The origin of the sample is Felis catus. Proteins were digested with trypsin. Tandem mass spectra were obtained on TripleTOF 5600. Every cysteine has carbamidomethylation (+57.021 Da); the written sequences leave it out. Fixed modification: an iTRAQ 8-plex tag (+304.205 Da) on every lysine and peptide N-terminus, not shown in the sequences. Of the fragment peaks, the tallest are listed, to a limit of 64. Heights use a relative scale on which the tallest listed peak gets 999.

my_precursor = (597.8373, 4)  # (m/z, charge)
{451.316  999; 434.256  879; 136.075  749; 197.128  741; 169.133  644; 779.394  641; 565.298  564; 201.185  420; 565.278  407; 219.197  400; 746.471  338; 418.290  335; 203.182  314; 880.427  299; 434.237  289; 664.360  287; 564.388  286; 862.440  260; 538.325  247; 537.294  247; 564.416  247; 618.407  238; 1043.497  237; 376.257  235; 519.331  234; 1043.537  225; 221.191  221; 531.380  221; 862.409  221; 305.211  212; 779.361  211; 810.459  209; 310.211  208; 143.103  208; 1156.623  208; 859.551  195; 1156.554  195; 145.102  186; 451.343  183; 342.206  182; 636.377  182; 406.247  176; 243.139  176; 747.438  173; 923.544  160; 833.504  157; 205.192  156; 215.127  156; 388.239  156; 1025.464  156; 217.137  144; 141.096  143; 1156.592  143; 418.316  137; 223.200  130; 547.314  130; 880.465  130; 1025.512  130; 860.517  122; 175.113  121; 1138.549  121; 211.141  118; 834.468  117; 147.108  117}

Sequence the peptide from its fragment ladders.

With m/z 597.8373 and charge 4+, the precursor has a neutral mass of 2387.320 Da.

y series, read from the C-terminus, beginning at water plus a proton (19.018):
y1 451.316: +432.298 = K(+304.21)
y? 810.459: +359.143 = a gap of unknown composition
y? 923.544: +113.085 = L/I
Difference between MH+ and the last y ion: 1464.78 = a gap of unknown composition

b series, reading in from the N-terminus, initial value a proton (1.007):
b1 434.256: +433.249 = E with the terminal +304.21
b2 565.298: +131.042 = M
b3 664.360: +99.062 = V
b4 779.394: +115.034 = D
b5 880.427: +101.033 = T
b6 1043.497: +163.070 = Y
b7 1156.592: +113.095 = L/I

The complement of y 923.544 lies 309.20 from b 1156.592: a gap of unknown composition

Sequence with mass gaps: EMVDTYL[309.20]L[359.143]K. Leu and Ile weigh the same, so both are written L.

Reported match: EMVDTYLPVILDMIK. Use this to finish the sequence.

Gap 309.20 -> PVI (309.205)
Gap 359.143 -> DMI (359.151)
Calculated mass 2387.331 Da; observed 2387.320 Da.

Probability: 99%
Matched peaks: [(451.32, "y1+"), (810.46, "y4+"), (923.54, "y5+"), (434.26, "b1+"), (565.30, "b2+"), (664.36, "b3+"), (779.39, "b4+"), (880.43, "b5+"), (1043.50, "b6+"), (1156.59, "b7+"), (862.44, "b5-H2O+"), (1025.51, "b6-H2O+"), (537.29, "a2+"), (636.38, "a3+"), (310.21, "int. LPV"), (538.33, "int. PVILD"), (136.08, "immonium Y"), (305.21, "cleaved tag")]
Probable co-eluting peptide: LISQIVSSITASLR (3+), giving b2+ 531.38, y5+ 547.31, b3+ 618.41, b4+ 746.47, y8+ 834.47, b5+ 859.55